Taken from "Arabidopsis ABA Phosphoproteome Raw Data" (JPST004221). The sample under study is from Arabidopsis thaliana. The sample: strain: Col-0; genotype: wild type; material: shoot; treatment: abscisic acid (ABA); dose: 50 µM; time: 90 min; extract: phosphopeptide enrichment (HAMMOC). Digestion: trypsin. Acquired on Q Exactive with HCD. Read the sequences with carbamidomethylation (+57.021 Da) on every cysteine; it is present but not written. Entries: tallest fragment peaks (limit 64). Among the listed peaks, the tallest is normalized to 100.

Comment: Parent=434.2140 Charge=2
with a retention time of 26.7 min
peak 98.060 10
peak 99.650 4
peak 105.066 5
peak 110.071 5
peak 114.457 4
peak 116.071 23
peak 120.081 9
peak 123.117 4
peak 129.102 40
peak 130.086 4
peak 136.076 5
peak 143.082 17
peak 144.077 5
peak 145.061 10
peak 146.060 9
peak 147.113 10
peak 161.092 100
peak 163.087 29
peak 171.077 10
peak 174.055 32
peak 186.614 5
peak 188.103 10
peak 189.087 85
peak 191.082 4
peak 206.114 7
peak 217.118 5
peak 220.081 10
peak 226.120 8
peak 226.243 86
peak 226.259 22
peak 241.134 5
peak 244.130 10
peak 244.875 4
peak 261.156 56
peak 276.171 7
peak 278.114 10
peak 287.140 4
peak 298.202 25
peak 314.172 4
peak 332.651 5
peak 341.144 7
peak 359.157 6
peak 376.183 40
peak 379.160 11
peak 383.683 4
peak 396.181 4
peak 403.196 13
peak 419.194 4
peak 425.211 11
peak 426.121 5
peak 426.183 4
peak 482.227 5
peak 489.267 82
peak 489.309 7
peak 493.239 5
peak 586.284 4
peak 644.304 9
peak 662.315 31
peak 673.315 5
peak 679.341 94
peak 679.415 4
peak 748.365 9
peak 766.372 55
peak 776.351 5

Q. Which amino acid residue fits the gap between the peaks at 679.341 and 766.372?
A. The spacing comes out at 87.031. That corresponds to serine (S), residue mass 87.032.

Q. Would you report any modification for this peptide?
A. Yes; oxidation to kynurenine on W3.

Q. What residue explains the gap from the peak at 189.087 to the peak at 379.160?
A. The residue matching the gap of 190.073 is tryptophan (W) with oxidation to kynurenine, residue mass 190.074.

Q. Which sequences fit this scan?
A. {"TSW[+3.9949]LDNK": "90%"}

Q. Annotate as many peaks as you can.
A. 147.113 y1, 261.156 y2, 376.183 y3, 489.267 y4, 679.341 y5, 766.372 y6, 189.087 b2, 379.160 b3, 129.102 y1-H2O, 130.086 y1-NH3, 244.130 y2-NH3, 359.157 y3-NH3, 662.315 y5-NH3, 748.365 y6-H2O, 171.077 b2-H2O, 161.092 a2, 425.211 prec-H2O(2+), 278.114 int SW[+3.9949], 419.194 int W[+3.9949]LD

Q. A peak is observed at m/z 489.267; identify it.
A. The m/z 489.267 peak is y4, meaning the last 4 residues (LDNK), charge 1+.

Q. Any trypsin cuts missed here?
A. No site was missed.

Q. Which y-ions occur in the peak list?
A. y1, y2, y3, y4, y5 and y6.